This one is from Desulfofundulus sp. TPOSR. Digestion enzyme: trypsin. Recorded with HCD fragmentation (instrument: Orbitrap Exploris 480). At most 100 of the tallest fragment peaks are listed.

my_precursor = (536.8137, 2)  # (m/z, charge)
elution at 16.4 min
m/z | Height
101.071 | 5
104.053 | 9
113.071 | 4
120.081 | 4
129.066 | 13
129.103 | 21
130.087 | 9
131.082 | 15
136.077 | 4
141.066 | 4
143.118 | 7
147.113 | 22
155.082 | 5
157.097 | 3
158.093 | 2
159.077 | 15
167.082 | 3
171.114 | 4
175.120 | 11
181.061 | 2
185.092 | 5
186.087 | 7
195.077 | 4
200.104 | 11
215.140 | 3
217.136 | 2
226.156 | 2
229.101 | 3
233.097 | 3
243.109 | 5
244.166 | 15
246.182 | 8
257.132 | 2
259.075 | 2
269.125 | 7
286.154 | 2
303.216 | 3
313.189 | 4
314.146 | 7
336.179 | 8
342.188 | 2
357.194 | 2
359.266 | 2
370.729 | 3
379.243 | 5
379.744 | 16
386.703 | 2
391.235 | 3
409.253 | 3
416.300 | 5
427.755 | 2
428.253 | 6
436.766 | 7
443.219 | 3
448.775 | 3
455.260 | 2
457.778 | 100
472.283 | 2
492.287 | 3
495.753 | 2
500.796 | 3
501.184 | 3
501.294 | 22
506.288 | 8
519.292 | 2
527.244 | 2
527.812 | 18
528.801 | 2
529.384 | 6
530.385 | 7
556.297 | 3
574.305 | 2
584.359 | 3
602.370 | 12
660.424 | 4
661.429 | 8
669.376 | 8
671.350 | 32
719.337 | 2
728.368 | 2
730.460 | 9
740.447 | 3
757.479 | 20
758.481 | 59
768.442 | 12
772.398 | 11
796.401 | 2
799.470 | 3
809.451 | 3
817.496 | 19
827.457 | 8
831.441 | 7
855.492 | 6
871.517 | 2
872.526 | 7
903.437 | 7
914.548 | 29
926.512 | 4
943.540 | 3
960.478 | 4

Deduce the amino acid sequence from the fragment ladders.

The neutral mass calculated from the precursor m/z 536.8137 and charge 2+ is 1071.613 Da.

Starting from water plus a proton (19.018), the y series reads from the C-terminus:
y1 147.113: +128.095 = K
y2 246.182: +99.069 = V
y3 359.266: +113.084 = L/I
y5 602.370: +243.104 = a gap that could be D + K, or D + Q, or E + N, or G + W
y6 730.460: +128.090 = K
y7 817.496: +87.036 = S
y8 914.548: +97.052 = P
Mass difference, last y ion to MH+: 158.07 = a gap that could be A + S, or G + T

From the N-terminus, the b series, with one proton (1.007) as its origin:
b2 159.077: +158.070 = a gap that could be A + S, or G + T
b 926.512: +767.435 = a gap (residues unknown)
Delta (MH+ - H2O - last b): 128.10 = K

That gives [158.070 Da]PSK[243.104 Da]LVK; these steps do not settle the rest. L is written for L/I.

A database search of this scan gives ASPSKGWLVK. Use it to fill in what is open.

158.070 = AS (calculated 158.069)
243.104 = GW (calculated 243.101)
Calculated mass 1071.608 Da; observed 1071.613 Da.

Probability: 99%
Fragment matches: [(129.10, "y1-H2O"), (130.09, "y1-NH3"), (131.08, "a2"), (141.07, "b2-H2O"), (147.11, "y1"), (159.08, "b2"), (246.18, "y2"), (313.19, "internal-PSK"), (357.19, "internal-GWL"), (359.27, "y3"), (409.25, "y7^2"), (448.78, "y8-H2O^2"), (457.78, "y8^2"), (492.29, "y9-H2O^2"), (501.29, "y9^2"), (527.81, "precursor-H2O^2"), (602.37, "y5"), (669.38, "internal-PSKGWL"), (730.46, "y6"), (817.50, "y7"), (914.55, "y8"), (926.51, "b9")]